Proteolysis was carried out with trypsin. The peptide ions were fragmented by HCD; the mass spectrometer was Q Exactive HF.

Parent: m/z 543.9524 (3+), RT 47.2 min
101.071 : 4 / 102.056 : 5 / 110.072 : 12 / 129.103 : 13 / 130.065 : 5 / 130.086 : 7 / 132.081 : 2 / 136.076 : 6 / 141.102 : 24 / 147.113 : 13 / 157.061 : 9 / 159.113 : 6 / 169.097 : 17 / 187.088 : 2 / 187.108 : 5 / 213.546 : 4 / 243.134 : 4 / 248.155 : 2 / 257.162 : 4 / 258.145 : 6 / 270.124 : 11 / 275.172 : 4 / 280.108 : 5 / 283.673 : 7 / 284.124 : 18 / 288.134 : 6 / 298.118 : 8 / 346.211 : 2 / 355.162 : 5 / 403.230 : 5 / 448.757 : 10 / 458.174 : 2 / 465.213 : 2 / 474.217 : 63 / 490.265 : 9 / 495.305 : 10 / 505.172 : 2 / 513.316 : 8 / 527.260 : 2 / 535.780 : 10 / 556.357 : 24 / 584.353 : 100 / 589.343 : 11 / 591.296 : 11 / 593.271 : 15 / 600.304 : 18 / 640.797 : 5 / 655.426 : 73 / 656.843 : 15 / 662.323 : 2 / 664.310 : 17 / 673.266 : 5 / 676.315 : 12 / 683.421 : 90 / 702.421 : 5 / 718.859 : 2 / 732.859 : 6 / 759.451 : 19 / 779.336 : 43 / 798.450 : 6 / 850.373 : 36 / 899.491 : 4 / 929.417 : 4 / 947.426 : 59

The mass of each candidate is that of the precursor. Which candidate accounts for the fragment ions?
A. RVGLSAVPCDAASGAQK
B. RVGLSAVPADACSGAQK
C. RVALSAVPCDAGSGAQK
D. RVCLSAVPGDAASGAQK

(B)
Matches (b and y ions) = 12 for A, 15 for B, 5 for C and 5 for D.

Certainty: very strong, 99%
What each peak is:
mz,ion
101.071,imm Q
129.103,y1-H2O
130.086,y1-NH3
141.102,PA-CO internal
147.113,y1
169.097,PA internal
248.155,b5-H2O++
257.162,b5++
258.145,y2-NH3
275.172,y2
283.673,b6-H2O++
284.124,PAD internal
288.134,y6-H2O++
346.211,y3
355.162,PADA internal
403.230,y4
458.174,PADAC internal
465.213,y10-H2O++
474.217,y10++
490.265,y5
495.305,b5-H2O
513.316,b5
556.357,a6
584.353,b6
593.271,y6
655.426,a7
664.310,y7
683.421,b7
779.336,y8
850.373,y9
929.417,y10-H2O
947.426,y10